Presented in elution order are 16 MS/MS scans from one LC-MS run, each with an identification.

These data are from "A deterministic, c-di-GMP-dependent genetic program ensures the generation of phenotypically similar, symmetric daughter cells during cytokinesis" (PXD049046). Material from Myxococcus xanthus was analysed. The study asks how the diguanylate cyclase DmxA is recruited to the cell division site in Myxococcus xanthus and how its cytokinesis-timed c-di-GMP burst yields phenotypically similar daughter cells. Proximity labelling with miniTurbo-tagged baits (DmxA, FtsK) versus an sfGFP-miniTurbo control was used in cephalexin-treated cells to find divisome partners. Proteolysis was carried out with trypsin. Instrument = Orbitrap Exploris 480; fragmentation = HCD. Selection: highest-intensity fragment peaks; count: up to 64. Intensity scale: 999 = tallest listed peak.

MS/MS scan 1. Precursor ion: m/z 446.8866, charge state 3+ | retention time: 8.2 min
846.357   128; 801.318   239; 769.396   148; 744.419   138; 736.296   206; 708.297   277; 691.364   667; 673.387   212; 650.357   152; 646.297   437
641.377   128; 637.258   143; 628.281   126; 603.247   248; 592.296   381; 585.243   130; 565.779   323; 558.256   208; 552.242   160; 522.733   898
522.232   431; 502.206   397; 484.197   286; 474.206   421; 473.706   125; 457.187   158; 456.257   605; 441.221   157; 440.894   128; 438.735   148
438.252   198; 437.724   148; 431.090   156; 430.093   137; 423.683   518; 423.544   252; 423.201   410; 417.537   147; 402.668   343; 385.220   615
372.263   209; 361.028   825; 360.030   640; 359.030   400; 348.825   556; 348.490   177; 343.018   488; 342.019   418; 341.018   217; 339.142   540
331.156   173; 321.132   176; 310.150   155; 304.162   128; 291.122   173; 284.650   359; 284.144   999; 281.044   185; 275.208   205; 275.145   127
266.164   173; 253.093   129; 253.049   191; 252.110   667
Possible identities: {"AHVEDHDYPKK": "very likely, 90%"}
Mass error: +1.2 ppm; Protein: Small ribosomal subunit protein uS17 (rpsQ, Q1D766); Order not fixed by the main ion series: A1-H2, V3-D5
Peaks accounted for: b7^2 (402.668), y9^2 (565.779), b8^2 (484.197), y3 (372.263), y2 (275.208), b5 (552.242), y5 (650.357), y6-H2O (769.396)

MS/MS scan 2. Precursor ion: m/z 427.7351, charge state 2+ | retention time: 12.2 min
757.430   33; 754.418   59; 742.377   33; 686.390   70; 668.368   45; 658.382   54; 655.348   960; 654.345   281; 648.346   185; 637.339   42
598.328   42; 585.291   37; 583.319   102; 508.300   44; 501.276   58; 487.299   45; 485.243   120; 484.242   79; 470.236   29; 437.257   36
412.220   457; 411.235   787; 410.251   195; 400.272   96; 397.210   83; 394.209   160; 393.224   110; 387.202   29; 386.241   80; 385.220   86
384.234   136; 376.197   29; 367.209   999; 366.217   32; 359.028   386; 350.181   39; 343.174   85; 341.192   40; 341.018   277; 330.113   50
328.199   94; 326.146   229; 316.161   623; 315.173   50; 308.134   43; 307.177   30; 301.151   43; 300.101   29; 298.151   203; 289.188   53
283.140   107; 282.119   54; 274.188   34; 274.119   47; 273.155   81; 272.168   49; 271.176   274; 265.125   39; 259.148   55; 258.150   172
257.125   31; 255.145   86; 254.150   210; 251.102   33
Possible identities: {"TVGLSYSK": "very likely, 90%"}
Mass error: +1.3 ppm; Protein: Large ribosomal subunit protein bL20 (rplT, Q1D6E1); Order not fixed by the main ion series: T1-V2, Y6-K8
Peaks accounted for: y6 (654.345), b3 (258.150), y3 (397.210), y4 (484.242)

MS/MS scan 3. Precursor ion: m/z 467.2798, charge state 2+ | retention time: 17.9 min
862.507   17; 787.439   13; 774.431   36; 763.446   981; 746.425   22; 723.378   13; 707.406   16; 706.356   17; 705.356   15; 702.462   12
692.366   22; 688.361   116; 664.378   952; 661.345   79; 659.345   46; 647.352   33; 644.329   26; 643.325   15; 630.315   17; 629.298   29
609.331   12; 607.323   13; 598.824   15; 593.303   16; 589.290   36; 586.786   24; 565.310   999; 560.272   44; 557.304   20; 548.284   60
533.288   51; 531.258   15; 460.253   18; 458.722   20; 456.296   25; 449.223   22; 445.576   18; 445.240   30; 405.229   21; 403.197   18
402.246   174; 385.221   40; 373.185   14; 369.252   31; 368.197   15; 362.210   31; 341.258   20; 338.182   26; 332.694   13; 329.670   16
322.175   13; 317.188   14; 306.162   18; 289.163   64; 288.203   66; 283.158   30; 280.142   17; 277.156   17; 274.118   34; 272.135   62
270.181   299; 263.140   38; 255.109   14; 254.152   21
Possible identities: {"AVVVYLNR": "near certain, 99%"}
Mass error: +0.7 ppm; Order not fixed by the main ion series: N7-R8
Peaks accounted for: y4 (565.310), y6 (763.446), y5 (664.378), b3 (270.181), y3 (402.246), y2 (289.163), y2-NH3 (272.135), y4-NH3 (548.284), y3-NH3 (385.221), int. VY (263.140), y5-NH3 (647.352), int. VVY (362.210), b4 (369.252), y4^2 (283.158), y6-NH3 (746.425), int. YL (277.156), y7 (862.507), y5^2 (332.694)

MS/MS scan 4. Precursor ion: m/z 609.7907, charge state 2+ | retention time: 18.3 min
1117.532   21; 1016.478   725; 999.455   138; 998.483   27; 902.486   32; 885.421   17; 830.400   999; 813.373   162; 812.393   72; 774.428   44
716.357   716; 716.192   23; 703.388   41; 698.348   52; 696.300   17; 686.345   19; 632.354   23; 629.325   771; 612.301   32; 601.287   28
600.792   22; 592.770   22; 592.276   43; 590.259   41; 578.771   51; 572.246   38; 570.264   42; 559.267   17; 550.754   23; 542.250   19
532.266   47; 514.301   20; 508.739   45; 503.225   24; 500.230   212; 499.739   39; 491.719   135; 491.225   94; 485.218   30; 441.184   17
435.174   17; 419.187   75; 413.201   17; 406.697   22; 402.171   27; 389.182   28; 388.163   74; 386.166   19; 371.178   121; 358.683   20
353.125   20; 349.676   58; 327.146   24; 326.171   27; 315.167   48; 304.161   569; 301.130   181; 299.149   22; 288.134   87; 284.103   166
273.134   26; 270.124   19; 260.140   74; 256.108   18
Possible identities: {"TTWNSPLDER": "near certain, 99%"}
Mass error: -0.7 ppm; Order not fixed by the main ion series: E9-R10
Peaks accounted for: y7 (830.400), y5 (629.325), y8 (1016.478), y6 (716.357), y2 (304.161), y8-NH3^2 (500.230), int. WN (301.130), y7-NH3 (813.373), y8-NH3 (999.455), int. TW (288.134), y3 (419.187), int. WNS (388.163), int. TW-CO (260.140), y7-H2O (812.393), y6-H2O^2 (349.676), y6-H2O (698.348), y5^2 (315.167), y4 (532.266), y8^2 (508.739), b5 (590.259), y8-H2O^2 (499.739), b5-H2O (572.246), y5-NH3 (612.301), b4-H2O (485.218), b3 (389.182), int. PLD (326.171), int. WN-CO (273.134), b4 (503.225), y9-NH3^2 (550.754), precursor-H2O^2 (600.792), y7-H2O^2 (406.697), y9 (1117.532), y6^2 (358.683), int. TW-H2O (270.124), int. SPLD (413.201), y9^2 (559.267)
Likely interfering peptide: TSEQAASWALR, 2+, precursor 610.31. Ions: y5 (632.354), y6 (703.388), y7 (774.428), y8 (902.486)

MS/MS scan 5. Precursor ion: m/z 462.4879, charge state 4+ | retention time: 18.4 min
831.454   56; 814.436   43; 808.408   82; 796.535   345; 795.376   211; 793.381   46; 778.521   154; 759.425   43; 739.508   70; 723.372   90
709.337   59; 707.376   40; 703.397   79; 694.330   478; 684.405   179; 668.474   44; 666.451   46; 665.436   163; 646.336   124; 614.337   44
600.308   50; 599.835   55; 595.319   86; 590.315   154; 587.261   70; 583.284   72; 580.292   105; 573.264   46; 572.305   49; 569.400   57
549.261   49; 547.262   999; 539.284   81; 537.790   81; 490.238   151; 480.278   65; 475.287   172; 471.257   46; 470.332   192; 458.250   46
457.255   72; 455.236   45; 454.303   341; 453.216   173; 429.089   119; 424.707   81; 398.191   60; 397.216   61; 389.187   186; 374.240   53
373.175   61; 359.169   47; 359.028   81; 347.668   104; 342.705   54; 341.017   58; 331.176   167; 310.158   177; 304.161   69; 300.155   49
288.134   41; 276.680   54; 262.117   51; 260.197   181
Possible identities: {"VKDEDWDKQLDTNLK": "very likely, 90%"}
Mass error: +6.3 ppm; Order not fixed by the main ion series: K2-D5, L14-K15
Peaks accounted for: y2 (260.197), y4 (475.287), y5 (590.315), y9^2 (537.790), y6 (703.397), y14^3 (583.284), b5 (587.261), y8^2 (480.278), y7 (831.454), y3 (374.240), y5-H2O (572.305), y7-NH3 (814.436)
Likely interfering peptide: KGAVVPLLK, 2+, precursor 462.82. Ions: y4 (470.332), y5 (569.400), b7 (665.436), y6 (668.474), y7 (739.508), b8 (778.521)

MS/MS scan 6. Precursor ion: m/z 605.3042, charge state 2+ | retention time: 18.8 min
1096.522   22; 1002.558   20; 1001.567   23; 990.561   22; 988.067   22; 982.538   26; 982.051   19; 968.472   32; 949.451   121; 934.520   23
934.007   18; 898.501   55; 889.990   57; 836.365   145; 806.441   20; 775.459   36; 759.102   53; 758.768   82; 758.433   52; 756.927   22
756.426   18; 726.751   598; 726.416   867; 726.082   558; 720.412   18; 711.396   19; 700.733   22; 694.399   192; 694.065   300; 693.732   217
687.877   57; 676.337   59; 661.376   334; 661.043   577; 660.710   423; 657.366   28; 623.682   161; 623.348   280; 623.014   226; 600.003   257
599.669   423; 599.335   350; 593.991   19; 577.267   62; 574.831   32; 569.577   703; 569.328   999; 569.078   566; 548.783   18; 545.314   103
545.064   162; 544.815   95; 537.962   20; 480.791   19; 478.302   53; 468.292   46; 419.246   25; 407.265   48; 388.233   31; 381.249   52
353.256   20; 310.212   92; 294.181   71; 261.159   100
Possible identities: {"IFIC[Carbamidomethyl]VNSSNR": "very likely, 90%"}
Mass error: -2.8 ppm; Protein: Aminomethyltransferase (gcvT, Q1D7X4); Order not fixed by the main ion series: N6-R10
Peaks accounted for: y7 (836.365), y8 (949.451), b2 (261.159), y5 (577.267), y6 (676.337), y9 (1096.522)

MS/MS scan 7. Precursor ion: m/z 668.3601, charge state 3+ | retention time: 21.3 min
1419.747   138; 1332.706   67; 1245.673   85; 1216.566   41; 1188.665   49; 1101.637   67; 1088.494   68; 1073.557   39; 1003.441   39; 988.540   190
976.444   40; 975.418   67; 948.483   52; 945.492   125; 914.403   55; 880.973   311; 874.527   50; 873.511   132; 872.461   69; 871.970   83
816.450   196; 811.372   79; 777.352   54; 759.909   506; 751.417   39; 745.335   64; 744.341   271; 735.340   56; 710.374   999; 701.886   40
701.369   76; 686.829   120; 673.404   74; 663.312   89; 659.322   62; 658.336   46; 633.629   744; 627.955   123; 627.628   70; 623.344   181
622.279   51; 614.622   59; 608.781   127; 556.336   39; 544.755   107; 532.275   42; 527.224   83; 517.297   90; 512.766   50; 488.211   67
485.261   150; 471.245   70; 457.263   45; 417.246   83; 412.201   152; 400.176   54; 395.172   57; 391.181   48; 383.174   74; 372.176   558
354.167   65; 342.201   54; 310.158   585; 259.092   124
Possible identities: {"IEELVSSGSIDSIRPTATK": "near certain, 99%"}
Mass error: +0.1 ppm; Protein: Phosphoglucosamine mutase (glmM, Q1D498); Order not fixed by the main ion series: S9-I10, S12-I13, P15-K19
Peaks accounted for: y14^2 (710.374), b3 (372.176), y15^2 (759.909), y17^2 (880.973), y16^2 (816.450), y9 (988.540), y12^2 (623.344), b4 (485.261), y14 (1419.747), y8 (873.511), y18^2 (945.492), int. EE (259.092), y5 (517.297), y12 (1245.673), y17-H2O^2 (871.970), y14-H2O^2 (701.369), y6 (673.404), int. EELV (471.245), y17-NH3^2 (872.461), y13 (1332.706), b3-H2O (354.167), int. ELV (342.201), y11 (1188.665), a4 (457.263)

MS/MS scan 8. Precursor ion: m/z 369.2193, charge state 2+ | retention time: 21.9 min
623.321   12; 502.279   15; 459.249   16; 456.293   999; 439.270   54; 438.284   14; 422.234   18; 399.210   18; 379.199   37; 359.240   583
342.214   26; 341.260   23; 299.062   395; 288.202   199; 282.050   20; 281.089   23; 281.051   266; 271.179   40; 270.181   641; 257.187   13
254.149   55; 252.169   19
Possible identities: {"[Gln->pyro-Glu]-QGLPALR": "near certain, 98%"}
Mass error: +1.2 ppm; Protein: Phosphomethylpyrimidine synthase (thiC, Q1D4L3); Order not fixed by the main ion series: Q1-L3, L6-R7
Peaks accounted for: y4 (456.293), y3 (359.240), y2 (288.202), a3 (254.149), y4-NH3 (439.270), y2-NH3 (271.179), b4 (379.199), y3-NH3 (342.214), y4-H2O (438.284)

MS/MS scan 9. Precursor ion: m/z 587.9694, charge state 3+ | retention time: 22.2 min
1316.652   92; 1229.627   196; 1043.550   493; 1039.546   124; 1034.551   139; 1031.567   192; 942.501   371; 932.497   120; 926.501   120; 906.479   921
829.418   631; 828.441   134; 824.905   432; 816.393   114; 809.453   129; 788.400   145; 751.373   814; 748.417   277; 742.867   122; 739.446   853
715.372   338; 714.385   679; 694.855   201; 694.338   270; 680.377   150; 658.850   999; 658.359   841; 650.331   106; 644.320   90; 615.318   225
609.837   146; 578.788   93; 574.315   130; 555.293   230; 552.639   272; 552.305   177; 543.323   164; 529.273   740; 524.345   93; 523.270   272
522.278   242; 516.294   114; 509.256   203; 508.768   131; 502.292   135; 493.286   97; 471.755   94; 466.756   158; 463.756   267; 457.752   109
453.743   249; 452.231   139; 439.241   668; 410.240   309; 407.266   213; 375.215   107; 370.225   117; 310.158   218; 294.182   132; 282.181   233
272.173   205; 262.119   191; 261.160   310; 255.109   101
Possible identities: {"IFNASWTIDGKPQER": "near certain, 99%"}
Mass error: +1.0 ppm; Protein: Phosphoribosylformylglycinamidine synthase (purL, Q1D9V4); Order not fixed by the main ion series: N3-A4, G10-K11, P12-R15
Peaks accounted for: y13^2 (751.373), y4 (529.273), y6 (714.385), y7 (829.418), y9 (1043.550), y14^2 (824.905), y8 (942.501), b2 (261.160), y9^2 (522.278), y10^2 (615.318), y10 (1229.627), y13-NH3^2 (742.867), y14-NH3^2 (816.393), y8^2 (471.755), y11 (1316.652)

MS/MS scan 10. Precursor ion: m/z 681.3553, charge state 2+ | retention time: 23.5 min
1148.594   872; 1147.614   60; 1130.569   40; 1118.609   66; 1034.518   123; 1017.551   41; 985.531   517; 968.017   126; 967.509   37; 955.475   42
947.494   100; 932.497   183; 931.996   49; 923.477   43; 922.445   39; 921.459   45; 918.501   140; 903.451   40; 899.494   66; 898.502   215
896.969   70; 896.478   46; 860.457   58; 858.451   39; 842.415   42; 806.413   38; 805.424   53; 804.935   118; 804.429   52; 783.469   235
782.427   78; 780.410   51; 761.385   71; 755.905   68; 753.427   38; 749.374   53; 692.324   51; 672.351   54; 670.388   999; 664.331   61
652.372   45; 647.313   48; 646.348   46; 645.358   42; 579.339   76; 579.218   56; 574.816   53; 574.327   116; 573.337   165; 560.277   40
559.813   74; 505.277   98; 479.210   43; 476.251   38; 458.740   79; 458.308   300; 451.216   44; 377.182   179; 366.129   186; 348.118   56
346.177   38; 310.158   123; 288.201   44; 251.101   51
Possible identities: {"VDLSSVDAVTMPK": "very likely, 90%"}
Mass error: +3.8 ppm; Order not fixed by the main ion series: V1-D2, A8-V9, T10-K13
Peaks accounted for: y10 (1034.518), y9 (947.494), y7 (761.385), y11 (1147.614), y8 (860.457), precursor-H2O^2 (672.351), y6 (646.348), y11-NH3 (1130.569), y4 (476.251)

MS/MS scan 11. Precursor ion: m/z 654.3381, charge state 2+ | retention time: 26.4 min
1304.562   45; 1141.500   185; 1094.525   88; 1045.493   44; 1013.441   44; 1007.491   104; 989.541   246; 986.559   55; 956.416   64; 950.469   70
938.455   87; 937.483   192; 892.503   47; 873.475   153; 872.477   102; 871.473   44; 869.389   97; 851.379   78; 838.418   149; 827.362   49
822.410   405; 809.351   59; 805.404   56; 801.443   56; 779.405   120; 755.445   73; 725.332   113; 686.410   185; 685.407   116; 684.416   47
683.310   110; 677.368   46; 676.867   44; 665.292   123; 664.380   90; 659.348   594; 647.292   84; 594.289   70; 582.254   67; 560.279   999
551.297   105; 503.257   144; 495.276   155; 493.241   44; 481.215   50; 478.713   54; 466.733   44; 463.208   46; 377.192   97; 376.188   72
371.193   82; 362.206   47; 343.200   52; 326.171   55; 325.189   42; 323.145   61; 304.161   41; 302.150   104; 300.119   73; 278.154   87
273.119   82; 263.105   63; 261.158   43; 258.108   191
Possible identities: {"ADAIVLMTMTNK": "very likely, 90%"}
Mass error: -0.6 ppm; Protein: Cyclohexane-1-carbonyl-CoA dehydrogenase (HNV28_00905, A0A7Y4HH87); Order not fixed by the main ion series: A1-A3, N11-K12
Peaks accounted for: y8 (937.483), b3 (258.108), y7 (838.418), y6 (725.332), b4 (371.193), y5 (594.289), a4 (343.200), y3 (362.206), y4 (493.241), y2 (261.158)
Likely interfering peptide: NAHSATTWSGQYVGGAEAR, 3+, precursor 654.97. Ions: b3 (323.145), b5 (481.215), y5 (503.257), y6 (560.279), y7 (659.348), b7 (683.310), y8 (822.410), b8 (869.389), y9 (950.469), b9 (956.416), y10 (1007.491), b10 (1013.441), y11 (1094.525), b11 (1141.500), b12 (1304.562)

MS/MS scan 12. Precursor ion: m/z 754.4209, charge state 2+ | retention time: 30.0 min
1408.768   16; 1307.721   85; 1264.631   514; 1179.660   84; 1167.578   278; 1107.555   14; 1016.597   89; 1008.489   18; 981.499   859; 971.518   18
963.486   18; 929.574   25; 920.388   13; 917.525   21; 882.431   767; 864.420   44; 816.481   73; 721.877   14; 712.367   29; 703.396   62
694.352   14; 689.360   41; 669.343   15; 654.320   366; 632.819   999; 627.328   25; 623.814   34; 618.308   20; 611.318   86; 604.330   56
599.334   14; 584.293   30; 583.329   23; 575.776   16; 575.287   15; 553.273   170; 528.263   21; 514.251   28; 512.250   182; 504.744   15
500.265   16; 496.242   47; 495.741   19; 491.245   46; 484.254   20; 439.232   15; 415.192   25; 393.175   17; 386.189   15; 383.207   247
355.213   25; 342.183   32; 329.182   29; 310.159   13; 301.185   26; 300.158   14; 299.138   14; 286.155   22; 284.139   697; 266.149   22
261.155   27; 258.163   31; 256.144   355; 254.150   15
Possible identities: {"VTGAYSLLVLTENK": "very likely, 90%"}
Mass error: -1.4 ppm; Protein: Amidophosphoribosyltransferase (purF, A0A7Y4MUX9); Order not fixed by the main ion series: G3-A4, T11-E12, N13-K14
Peaks accounted for: y9 (1016.597), y12 (1307.721), y10 (1179.660), y7 (816.481), y6 (703.396), y5 (604.330), y4 (491.245), b4 (329.182), y2 (261.155), a4 (301.185), y8 (929.574), y13 (1408.768)
Likely interfering peptide: MLPWVEVTGGTYR, 2+, precursor 754.88. Ions: b3 (342.183), y3 (439.232), b4 (528.263), y5 (553.273), b5 (627.328), y6 (654.320), y8 (882.431), y9 (981.499), y10 (1167.578), y11 (1264.631)

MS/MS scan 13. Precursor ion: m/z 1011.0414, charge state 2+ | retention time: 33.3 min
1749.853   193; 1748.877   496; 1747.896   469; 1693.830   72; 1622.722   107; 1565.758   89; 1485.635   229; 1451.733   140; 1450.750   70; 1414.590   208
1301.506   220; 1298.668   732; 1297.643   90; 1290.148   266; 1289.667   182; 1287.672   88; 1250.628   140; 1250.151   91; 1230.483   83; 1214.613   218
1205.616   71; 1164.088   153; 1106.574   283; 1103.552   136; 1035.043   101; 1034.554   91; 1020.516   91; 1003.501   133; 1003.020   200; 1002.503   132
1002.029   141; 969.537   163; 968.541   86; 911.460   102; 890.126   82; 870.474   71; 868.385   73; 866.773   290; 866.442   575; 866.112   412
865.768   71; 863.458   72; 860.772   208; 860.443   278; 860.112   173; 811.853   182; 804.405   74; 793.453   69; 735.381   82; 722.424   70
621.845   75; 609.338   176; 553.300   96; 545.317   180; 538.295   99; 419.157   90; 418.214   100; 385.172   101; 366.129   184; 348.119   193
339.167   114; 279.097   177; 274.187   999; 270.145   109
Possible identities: {"[Gln->pyro-Glu]-QLNLTPEQLEVLDRDVR": "very likely, 90%"}
Mass error: +4.6 ppm; Order not fixed by the main ion series: Q1-N3, L4-T5, P6-E7, Q8-D13, R14-D15, V16-R17
Peaks accounted for: y2 (274.187), b15 (1747.896), y4 (545.317), precursor-H2O^2 (1002.029), b9-NH3 (1003.501), b3 (339.167), b5 (553.300), y10^2 (621.845), y12-H2O (1450.750)

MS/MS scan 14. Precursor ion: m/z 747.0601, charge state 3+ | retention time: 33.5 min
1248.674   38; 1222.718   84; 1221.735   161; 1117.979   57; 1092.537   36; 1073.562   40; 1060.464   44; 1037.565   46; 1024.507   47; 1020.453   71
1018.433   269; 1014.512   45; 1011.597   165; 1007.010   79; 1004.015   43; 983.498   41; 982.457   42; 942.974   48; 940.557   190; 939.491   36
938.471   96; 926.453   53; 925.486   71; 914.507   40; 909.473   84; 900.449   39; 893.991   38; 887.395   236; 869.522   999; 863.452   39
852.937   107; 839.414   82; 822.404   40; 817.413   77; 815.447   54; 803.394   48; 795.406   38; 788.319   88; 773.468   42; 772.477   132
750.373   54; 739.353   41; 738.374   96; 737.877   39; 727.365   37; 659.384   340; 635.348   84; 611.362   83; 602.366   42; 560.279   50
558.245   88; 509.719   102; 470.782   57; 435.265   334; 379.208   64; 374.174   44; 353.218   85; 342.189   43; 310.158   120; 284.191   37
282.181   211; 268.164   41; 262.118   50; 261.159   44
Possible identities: {"LEDAGC[Carbamidomethyl]AAVMPLAAPIGSGLGIR": "very likely, 90%"}
Mass error: +3.8 ppm; Protein: Thiazole synthase (thiG, Q1D7A6); Order not fixed by the main ion series: L1-A8, P11-L12, S18-R23
Peaks accounted for: y9 (869.522), y7 (659.384), y9^2 (435.265), b10 (1018.433), b9 (887.395), int. PLA (282.181), y10 (940.557), y11 (1011.597), y13 (1221.735), y8 (772.477), b8 (788.319), int. PLAA (353.218), y13^2 (611.362), y10^2 (470.782), y6 (602.366), int. PIG (268.164)

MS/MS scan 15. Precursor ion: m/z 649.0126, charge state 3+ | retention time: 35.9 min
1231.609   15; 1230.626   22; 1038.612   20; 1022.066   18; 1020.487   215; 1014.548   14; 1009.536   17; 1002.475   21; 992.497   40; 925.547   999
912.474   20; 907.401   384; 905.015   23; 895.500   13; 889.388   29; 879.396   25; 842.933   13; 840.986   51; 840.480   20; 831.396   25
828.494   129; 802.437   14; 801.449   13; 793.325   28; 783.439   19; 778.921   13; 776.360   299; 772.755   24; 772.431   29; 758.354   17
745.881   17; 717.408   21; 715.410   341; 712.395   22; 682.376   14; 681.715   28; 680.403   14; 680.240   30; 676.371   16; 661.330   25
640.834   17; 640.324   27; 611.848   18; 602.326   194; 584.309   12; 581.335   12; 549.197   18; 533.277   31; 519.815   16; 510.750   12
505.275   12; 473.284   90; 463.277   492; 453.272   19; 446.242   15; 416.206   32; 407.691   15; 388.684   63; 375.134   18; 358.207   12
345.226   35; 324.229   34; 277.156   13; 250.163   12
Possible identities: {"KVSSMQDMIPLLEQVAR": "near certain, 99%"}
Mass error: -0.7 ppm; Protein: Chaperonin GroEL 1 (groEL1, Q1D3Y5); Order not fixed by the main ion series: K1-M5, V15-R17
Peaks accounted for: y8 (925.547), y8^2 (463.277), b8 (907.401), y6 (715.410), b7 (776.360), b9 (1020.487), y5 (602.326), y7 (828.494), y4 (473.284), b7^2 (388.684), y3 (345.226), int. IPL (324.229), b5 (533.277), b8-H2O (889.388), b6 (661.330), b11 (1230.626), b9-H2O (1002.475), int. PLLE (453.272), int. MQD (375.134), b7-H2O (758.354), y9^2 (519.815), b9^2 (510.750), y6^2 (358.207), y5-H2O (584.309)

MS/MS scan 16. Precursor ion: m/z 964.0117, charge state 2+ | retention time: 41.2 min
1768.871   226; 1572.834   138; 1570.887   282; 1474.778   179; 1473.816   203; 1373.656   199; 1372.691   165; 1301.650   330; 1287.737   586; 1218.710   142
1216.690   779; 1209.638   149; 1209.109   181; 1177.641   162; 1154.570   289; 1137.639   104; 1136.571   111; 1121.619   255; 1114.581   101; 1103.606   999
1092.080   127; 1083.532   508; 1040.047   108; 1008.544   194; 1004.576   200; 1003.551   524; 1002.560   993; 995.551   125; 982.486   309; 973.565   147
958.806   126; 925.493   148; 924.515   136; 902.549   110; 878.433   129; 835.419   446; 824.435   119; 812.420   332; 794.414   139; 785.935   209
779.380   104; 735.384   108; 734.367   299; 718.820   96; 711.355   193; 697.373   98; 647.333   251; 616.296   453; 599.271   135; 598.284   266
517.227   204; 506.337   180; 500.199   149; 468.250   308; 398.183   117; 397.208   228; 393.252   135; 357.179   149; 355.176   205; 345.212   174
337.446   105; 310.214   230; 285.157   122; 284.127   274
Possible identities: {"LENPWALTPLEFEVLR": "very likely, 90%"}
Mass error: -8.4 ppm; Protein: DNA-binding response regulator, LuxR family (MXAN_3711, Q1D626); Order not fixed by the main ion series: L1-N3, P9-R16
Peaks accounted for: y9 (1103.606), y8 (1002.560), y10 (1216.690), y11 (1287.737), int. PLEFE (616.296), y13 (1570.887), y13^2 (785.935), int. PWA (355.176), y12 (1473.816), b6 (711.355), b3 (357.179), b8 (925.493), b7 (824.435), int. NPW (398.183)